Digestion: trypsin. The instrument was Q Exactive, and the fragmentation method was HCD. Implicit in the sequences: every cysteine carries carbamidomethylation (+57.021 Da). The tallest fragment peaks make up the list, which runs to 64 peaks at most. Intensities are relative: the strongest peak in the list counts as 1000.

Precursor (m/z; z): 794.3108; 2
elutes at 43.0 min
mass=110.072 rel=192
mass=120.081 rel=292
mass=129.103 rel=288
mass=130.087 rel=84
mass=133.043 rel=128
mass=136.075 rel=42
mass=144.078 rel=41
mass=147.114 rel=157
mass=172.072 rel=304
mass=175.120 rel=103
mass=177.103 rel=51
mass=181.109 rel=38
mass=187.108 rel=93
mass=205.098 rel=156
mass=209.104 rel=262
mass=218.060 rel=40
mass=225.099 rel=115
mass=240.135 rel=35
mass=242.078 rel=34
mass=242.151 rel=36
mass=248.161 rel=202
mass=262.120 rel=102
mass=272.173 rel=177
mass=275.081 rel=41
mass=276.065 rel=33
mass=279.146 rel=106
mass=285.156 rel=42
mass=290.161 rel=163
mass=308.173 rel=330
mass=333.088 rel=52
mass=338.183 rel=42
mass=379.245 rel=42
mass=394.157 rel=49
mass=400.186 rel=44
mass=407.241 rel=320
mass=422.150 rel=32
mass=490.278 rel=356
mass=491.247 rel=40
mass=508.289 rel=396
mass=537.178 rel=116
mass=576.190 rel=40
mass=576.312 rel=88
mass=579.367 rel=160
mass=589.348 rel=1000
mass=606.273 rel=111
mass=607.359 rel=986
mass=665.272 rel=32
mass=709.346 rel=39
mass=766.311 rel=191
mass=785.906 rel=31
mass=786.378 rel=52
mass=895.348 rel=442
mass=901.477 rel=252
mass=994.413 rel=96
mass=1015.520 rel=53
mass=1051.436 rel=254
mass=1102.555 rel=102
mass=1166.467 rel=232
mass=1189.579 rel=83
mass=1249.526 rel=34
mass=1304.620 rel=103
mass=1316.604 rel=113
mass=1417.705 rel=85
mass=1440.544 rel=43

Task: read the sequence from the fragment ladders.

The precursor's neutral mass is 1586.607 Da, given m/z 794.3108 and charge 2+.

Reading the y ions from the C-terminus, with water plus a proton (19.018) as the start:
y1 147.114: +128.096 = K
y2 248.161: +101.047 = T
y4 491.247: +243.086 = a mass that would fit D + Q, or E + N, or G + W
y5 606.273: +115.026 = D
y6 766.311: +160.038 = C(+57.02)
y7 895.348: +129.037 = E
y8 994.413: +99.065 = V
y9 1051.436: +57.023 = G
y10 1166.467: +115.031 = D
y 1440.544: +274.077 = a mass that would fit C(+57.02) + N
Delta mass, final y ion to intact peptide (MH+): 147.07 = F

b ladder, starting at 1.007 for a proton, read from the N-terminus:
b2 205.098: +204.091 = a mass that would fit F + G
b3 262.120: +57.022 = G
b4 422.150: +160.030 = C(+57.02)
b5 537.178: +115.028 = D

From b 205.098, y 1440.544 and the neutral mass: 57.02 = G

That gives FGGCDGVECD(243.086 Da)TK; these steps do not settle the rest.

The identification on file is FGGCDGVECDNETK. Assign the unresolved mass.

- NE: calculated 243.086, observed 243.086
Whole peptide: calculated 1586.598 Da, measured 1586.607.

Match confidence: 0.99
Peak identities:
y1	147.11
y2	248.16
y4	491.25
y5	606.27
y6	766.31
y7	895.35
y8	994.41
y9	1051.44
y10	1166.47
y13	1440.54
b2	205.10
b3	262.12
b4	422.15
b5	537.18
y1-H2O	129.10
y1-NH3	130.09
b6-H2O	576.19
a2	177.10
a4	394.16
int. GGC	275.08
int. GCD	333.09
immonium F	120.08
immonium C(cam)	133.04